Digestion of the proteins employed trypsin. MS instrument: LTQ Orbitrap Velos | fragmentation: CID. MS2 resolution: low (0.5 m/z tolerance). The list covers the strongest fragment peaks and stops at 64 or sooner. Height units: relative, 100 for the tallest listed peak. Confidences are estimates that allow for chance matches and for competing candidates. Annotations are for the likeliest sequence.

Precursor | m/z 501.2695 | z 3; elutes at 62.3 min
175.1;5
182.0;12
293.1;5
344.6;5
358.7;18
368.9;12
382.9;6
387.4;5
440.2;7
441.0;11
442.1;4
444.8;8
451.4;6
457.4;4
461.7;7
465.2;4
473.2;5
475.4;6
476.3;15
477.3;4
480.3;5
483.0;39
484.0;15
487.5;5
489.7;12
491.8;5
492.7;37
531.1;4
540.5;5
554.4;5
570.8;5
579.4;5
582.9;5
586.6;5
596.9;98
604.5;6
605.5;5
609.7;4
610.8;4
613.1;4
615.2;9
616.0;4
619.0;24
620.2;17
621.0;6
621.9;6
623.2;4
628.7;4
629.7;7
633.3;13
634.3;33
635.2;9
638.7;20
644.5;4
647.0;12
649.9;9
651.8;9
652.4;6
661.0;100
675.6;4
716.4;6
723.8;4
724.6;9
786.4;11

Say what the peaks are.
b11(2+)	661.0
b10(2+)	596.9
b6(2+)	358.7
y1	182.0
y6	786.4
b11-H2O(2+)	651.8
b6	716.4
y5	623.2

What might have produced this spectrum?
LKDYPVYSLIQY [very strong, 99%]

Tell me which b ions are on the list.
b6, b10 and b11.

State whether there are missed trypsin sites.
1 in total, after K2.